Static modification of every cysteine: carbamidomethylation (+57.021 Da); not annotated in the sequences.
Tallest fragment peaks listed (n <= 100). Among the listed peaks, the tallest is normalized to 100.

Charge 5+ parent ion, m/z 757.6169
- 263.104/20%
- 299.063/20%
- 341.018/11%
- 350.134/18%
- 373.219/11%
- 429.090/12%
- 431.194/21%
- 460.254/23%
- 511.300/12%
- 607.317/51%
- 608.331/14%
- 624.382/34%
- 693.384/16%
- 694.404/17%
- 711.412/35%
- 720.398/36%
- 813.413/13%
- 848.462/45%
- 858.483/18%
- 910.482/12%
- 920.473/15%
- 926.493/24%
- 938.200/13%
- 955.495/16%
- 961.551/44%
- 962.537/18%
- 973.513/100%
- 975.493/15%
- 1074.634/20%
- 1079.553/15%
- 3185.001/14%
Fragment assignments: y3 +TPR = 373.219 | y4 +S = 460.254 | y5 +F = 607.317 | y6 +I = 720.398 | y7 +Q = 848.462 | y8 +I = 961.551 | y9 +L = 1074.634 | b5 = 511.300 | b6 +L = 624.382 | b7 +S = 711.412 | b8 +F = 858.483 | b9 +D = 973.513 | b9-H2O = 955.495 | int(FD) = 263.104 | int(SFD) = 350.134 | int(FDPA) = 431.194
Suggested sequence: GSRPLLSFDPAFDELPHYALLKELLIQIFSTPR
ID confidence: 90%
Alternatives: n/a
Modified residues: none
Formula: C178H275N43O48
Precursor error: +2.2 ppm
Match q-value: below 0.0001
From protein: Ribosome biogenesis protein BRX1 homolog (BRIX1, Q8TDN6)
Position in protein: 161-193
Taxon: Homo sapiens
Measured neutral mass: 3783.048 Da

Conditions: Origin (species): Homo sapiens. Conditions of this sample: strain: HEK293T; material: cells; genotype: overexpression of GFP-USF2; treatment: GFP-Trap pull-down (bait GFP-USF2); extract: GFP-Trap eluate. Proteolysis was carried out with trypsin. Peptides were fragmented with HCD and the spectra were recorded on Orbitrap Exploris 240.